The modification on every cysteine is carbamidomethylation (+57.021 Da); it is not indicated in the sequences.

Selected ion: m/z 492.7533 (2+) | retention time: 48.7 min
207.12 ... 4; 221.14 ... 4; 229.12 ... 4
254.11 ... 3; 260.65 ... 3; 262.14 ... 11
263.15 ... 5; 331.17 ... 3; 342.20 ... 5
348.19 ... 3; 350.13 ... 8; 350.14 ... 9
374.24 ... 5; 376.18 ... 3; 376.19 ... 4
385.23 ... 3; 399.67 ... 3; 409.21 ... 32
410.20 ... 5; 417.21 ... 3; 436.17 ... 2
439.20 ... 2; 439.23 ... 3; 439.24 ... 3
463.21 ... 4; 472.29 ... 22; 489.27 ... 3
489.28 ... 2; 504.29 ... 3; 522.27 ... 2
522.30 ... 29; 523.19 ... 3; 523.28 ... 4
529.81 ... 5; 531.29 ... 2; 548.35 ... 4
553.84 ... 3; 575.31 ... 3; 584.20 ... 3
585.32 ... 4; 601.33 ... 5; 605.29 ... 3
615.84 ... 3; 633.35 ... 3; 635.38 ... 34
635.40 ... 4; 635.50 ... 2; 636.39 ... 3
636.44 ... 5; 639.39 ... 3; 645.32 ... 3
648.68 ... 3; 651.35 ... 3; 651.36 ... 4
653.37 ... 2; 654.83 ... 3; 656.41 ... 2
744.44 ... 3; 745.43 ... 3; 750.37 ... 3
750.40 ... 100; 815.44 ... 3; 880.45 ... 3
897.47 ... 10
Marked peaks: y(2) +DK = 262.14; y(3) +F = 409.21; y(4) +L = 522.30; y(5) +L = 635.38; y(6) +D = 750.40; y(7) +F = 897.47; b(3) +SFD = 350.14; b(4) +L = 463.21; y(4)-H2O = 504.29; y(7)-NH3 = 880.45; internal DLL = 342.20; internal FDL = 376.19
What it could be:
1. SFDLLFDK | 0.99
PTMs: none
Theoretical neutral mass: 983.4964 Da
Error: -4.4 ppm
Explained intensity: 56%
Bond coverage: 6 of 7
Species: Chryseobacterium nematophagum
Precursor neutral mass: 983.492 Da
Residues the ladder does not order: D7-K8

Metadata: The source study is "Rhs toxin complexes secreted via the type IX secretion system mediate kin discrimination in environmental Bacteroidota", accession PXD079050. Derived from Chryseobacterium nematophagum. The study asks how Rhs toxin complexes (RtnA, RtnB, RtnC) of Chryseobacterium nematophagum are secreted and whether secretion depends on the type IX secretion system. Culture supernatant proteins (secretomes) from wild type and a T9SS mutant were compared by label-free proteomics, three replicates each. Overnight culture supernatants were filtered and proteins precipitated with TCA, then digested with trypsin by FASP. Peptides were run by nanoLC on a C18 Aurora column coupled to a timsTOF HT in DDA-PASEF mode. Sample conditions: material: culture supernatant (secreted proteins); genotype: wild type; time: overnight culture; extract: TCA precipitation. Enzymatic digestion was performed using trypsin. Spectra were acquired on timsTOF HT.